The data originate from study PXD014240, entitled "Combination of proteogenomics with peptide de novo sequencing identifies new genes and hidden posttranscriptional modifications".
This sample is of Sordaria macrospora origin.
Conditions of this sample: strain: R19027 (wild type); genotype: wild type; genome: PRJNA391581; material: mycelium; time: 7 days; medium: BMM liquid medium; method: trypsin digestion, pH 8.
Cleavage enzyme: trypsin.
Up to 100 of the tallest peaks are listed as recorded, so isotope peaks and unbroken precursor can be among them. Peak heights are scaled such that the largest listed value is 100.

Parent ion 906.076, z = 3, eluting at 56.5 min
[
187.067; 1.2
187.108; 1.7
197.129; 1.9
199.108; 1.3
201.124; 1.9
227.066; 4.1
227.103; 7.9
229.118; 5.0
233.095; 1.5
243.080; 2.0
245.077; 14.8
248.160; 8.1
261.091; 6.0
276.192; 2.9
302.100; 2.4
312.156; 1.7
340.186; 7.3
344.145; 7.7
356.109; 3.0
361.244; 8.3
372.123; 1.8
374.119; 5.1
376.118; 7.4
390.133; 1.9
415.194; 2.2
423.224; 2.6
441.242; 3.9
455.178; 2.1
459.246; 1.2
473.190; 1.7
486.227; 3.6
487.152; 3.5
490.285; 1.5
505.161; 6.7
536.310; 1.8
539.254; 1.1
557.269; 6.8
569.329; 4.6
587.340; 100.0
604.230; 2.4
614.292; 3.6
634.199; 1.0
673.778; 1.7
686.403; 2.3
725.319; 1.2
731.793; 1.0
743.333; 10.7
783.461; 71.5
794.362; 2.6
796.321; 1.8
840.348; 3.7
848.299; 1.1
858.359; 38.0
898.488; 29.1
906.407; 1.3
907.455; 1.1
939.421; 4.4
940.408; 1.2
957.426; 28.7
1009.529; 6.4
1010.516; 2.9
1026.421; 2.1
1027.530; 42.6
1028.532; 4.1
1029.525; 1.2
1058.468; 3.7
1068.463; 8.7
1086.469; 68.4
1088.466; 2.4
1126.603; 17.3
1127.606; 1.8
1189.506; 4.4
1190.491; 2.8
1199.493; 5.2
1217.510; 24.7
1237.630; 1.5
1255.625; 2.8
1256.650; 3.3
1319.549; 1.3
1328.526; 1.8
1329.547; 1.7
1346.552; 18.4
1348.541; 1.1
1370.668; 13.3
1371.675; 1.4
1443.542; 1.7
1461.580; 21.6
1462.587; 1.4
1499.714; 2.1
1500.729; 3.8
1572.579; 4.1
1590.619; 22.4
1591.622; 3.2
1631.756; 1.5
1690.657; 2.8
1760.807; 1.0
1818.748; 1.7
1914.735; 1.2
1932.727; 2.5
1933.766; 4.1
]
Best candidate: EREAAGEDVEMEDEVEDPVPELTK
Match probability: 0.99
Formula: C112H178N28O48S
Theoretical neutral mass: 2715.2069 Da
Explained intensity: 91%
Backbone bonds with an ion: 20 of 23
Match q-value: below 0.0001
Taxon: Sordaria macrospora
Precursor neutral mass: 2715.206 Da
Order taken from the database: E1-E3, T23-K24
Assigned peaks: 197.129 internal PV; 199.108 internal PE-CO; 201.124 internal VE-CO; 227.066 internal ED-H2O; 227.103 internal PE; 229.118 internal VE; 233.095 internal EM-CO; 243.080 internal EM-H2O; 245.077 internal ED; 248.160 y2; 261.091 internal EM; 302.100 internal GED; 312.156 internal DPV; 340.186 internal PEL; 344.145 internal EDV; 356.109 internal EDE-H2O; 361.244 y3; 372.123 internal EME-H2O; 374.119 internal EDE; 376.118 internal MED; 390.133 internal EME; 415.194 b3; 423.224 internal PVPE; 473.190 internal EDVE; 486.227 b4; 490.285 y4; 505.161 internal EMED; 536.310 internal PVPEL; 539.254 b5-H2O; 557.269 b5; 569.329 y5-H2O; 587.340 y5; 614.292 b6; 673.778 b12 2+; 686.403 y6; 725.319 b7-H2O; 743.333 b7; 783.461 y7; 840.348 b8-H2O; 858.359 b8; 898.488 y8; 939.421 b9-H2O; 940.408 b9-NH3; 957.426 b9; 1009.529 y9-H2O; 1027.530 y9; 1028.532 y9 iso1; 1058.468 a10; 1068.463 b10-H2O; 1086.469 b10; 1126.603 y10; 1127.606 y10 iso1; 1199.493 b11-H2O; 1217.510 b11; 1237.630 y11-H2O; 1346.552 b12; 1370.668 y12; 1371.675 y12 iso1; 1461.580 b13; 1462.587 b13 iso1; 1499.714 y13; 1500.729 y13 iso1; 1590.619 b14; 1591.622 b14 iso1; 1818.748 b16; 1933.766 b17